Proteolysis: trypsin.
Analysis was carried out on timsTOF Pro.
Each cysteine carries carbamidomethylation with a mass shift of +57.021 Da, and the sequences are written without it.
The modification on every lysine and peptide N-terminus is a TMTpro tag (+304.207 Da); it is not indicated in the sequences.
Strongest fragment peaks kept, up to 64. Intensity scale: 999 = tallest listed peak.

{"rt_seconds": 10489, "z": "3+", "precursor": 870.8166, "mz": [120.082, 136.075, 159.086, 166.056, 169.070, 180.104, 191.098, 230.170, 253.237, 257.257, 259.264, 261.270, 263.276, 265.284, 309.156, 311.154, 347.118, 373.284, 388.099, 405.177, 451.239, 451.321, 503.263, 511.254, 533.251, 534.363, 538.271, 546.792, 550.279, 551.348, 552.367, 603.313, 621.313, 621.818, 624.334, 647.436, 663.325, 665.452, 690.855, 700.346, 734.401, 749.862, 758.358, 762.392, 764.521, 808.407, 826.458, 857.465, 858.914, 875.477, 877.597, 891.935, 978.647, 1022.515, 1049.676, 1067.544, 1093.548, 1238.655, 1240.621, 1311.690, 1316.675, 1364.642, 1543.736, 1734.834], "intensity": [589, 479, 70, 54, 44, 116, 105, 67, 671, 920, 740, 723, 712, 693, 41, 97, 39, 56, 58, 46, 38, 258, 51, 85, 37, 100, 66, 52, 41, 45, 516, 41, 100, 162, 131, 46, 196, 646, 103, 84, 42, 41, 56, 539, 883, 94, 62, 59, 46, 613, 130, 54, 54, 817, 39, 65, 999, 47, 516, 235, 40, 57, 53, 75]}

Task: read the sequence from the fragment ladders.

Precursor at m/z 870.8166 and 3+, hence neutral mass 2609.428 Da.

In the y series, reading runs from the C-terminus and begins at water plus a proton (19.018):
y1 451.321: +432.303 = K(+304.21)
y2 552.367: +101.046 = T
y3 665.452: +113.085 = L/I
y4 764.521: +99.069 = V
y5 877.597: +113.076 = L/I
y6 978.647: +101.050 = T
y7 1049.676: +71.029 = A
Beyond the last y ion, up to the whole peptide (MH+): 1560.76 = residues not identified by this step

Beginning at a proton (1.007), read the b ions from the N-terminus:
b(n) 663.325: +662.318 = residues not identified by this step
b(n) 762.392: +99.067 = V
b(n) 875.477: +113.085 = L/I
b(n) 1022.515: +147.038 = M(+15.99)
b(n) 1093.548: +71.033 = A
b(n) 1240.621: +147.073 = F

Between the cleavages of b 1240.621 and y 1049.676, by the precursor mass: 321.15 = residues not identified by this step

Reading, N- to C-terminus: [662.318]VLM(+15.99)AF[321.15]ATLVLTK (unresolved stretches are given as masses). L = Leu or Ile.

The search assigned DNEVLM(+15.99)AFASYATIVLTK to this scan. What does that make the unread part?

- (+304.21)-DNE: calculated 662.320, observed 662.318
- ASY: calculated 321.132, observed 321.15
Calculated mass 2609.427 Da; observed 2609.428 Da.

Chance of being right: 99%
Fragment matches: {"immonium F": 120.082, "immonium Y": 136.075, "y1+": 451.321, "y2-H2O+": 534.363, "y2+": 552.367, "y3-H2O+": 647.436, "b3+": 663.325, "y3+": 665.452, "a4+": 734.401, "b4+": 762.392, "y4+": 764.521, "b5-H2O+": 857.465, "b5+": 875.477, "y5+": 877.597, "y6+": 978.647, "b6+": 1022.515, "y7+": 1049.676, "b7+": 1093.548, "b8+": 1240.621, "b11-H2O+": 1543.736}